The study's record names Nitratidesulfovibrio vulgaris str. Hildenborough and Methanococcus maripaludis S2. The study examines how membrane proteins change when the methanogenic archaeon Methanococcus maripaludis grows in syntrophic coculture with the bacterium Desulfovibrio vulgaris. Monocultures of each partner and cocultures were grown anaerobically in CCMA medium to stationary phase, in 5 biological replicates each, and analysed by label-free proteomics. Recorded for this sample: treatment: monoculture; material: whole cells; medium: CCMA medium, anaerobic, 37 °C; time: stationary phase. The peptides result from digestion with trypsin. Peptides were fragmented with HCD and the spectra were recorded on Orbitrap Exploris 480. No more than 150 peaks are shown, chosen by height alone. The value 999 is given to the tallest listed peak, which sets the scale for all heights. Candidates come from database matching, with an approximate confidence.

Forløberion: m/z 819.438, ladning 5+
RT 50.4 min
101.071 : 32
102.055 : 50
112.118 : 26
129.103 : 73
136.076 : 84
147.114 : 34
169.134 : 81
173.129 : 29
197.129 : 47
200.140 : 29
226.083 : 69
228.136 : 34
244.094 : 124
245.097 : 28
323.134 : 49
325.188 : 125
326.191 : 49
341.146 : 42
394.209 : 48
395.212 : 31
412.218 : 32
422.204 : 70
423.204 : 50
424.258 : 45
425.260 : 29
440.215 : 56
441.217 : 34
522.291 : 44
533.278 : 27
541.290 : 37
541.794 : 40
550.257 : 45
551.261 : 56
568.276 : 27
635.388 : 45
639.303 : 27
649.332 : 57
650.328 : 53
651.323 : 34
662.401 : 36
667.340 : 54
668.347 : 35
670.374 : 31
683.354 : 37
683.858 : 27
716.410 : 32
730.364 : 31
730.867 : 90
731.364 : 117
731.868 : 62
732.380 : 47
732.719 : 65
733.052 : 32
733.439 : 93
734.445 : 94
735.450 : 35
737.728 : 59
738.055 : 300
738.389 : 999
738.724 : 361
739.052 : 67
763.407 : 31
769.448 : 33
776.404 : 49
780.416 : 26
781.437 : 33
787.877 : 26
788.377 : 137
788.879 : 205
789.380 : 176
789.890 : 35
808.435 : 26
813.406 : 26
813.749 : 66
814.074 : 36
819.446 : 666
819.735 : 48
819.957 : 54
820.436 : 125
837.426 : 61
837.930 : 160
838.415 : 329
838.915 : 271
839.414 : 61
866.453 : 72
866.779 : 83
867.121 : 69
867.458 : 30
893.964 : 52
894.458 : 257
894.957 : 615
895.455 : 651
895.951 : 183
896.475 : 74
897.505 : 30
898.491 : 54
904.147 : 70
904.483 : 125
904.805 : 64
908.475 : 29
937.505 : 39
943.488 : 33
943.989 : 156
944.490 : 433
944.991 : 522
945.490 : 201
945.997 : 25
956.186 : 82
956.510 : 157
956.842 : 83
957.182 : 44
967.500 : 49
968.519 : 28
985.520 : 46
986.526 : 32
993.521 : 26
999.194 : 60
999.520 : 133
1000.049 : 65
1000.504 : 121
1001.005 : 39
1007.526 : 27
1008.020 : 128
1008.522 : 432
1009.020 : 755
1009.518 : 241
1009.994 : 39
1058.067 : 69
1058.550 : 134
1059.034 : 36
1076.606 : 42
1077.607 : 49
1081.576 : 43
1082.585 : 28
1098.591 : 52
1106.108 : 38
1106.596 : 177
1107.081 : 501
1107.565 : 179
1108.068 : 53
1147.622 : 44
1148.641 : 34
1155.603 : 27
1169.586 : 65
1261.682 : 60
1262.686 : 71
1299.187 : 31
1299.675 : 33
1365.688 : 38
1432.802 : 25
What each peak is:
102.055: immonium E
129.103: y1-H2O+
136.076: immonium Y
147.114: y1+
541.290: b10-NH3++
541.794: b10-NH3++ iso1
670.374: b6+
683.354: y11++
683.858: y11++ iso1
732.380: y19+++
732.719: y19+++ iso1
733.052: y19+++ iso2
769.448: b7+
780.416: y13-H2O++
808.435: y21+++
837.426: y22+++
866.453: y23+++
898.491: b8+
904.147: y24+++
904.483: y24+++ iso1
908.475: y7+
956.186: y26+++
967.500: b9-H2O+
985.520: b9+
986.526: b9+ iso1
999.194: y27+++
999.520: y27+++ iso1
1081.576: b10-NH3+
1082.585: b10-NH3+ iso1
1098.591: b10+
1155.603: y20++
1299.187: y23++
1365.688: y11+
Best match: LKELADVESIEGVISSLDGTKYAPIVTENLEEFEKVK, high
Molecular formula: C183H298N42O63 | Theoretical neutral mass: 4092.1406 Da | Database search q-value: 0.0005 | Organism: Methanococcus maripaludis | Neutral mass: 4092.154 Da
Likely co-fragmented peptide: QHLLGLAYQGLNADNLVIDFIK (3+), giving y4+ 522.291, b6+ 662.401, b7+ 733.439, y6+ 734.445, y9+ 1076.606, y11+ 1261.682